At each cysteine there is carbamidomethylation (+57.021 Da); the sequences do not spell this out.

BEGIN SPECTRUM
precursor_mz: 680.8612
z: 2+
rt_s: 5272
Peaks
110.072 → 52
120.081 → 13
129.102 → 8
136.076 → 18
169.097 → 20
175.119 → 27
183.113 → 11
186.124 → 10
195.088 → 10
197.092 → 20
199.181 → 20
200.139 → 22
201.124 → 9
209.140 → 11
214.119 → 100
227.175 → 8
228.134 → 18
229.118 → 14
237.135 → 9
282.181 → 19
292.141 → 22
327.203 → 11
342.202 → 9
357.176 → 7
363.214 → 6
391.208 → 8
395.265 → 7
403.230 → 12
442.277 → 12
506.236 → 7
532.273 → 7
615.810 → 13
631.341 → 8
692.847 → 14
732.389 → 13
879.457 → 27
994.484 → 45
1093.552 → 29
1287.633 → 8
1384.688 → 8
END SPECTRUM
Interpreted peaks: 228.134 [b2] | 357.176 [b3] | 129.102 [y1-H2O] | 615.810 [y12-NH3(2+)] | 200.139 [a2]
Proposed peptide: LNEVLAAMGLSDK - low
Observed mass: 1359.708 Da

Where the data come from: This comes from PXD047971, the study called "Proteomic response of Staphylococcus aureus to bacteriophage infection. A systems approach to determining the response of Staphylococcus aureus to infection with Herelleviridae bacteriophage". Species of origin: Staphylococcus aureus. The sample: strain: SA191REV (sequence type 239); material: cells; medium: LB. Enzyme: trypsin. Measured on Q Exactive HF.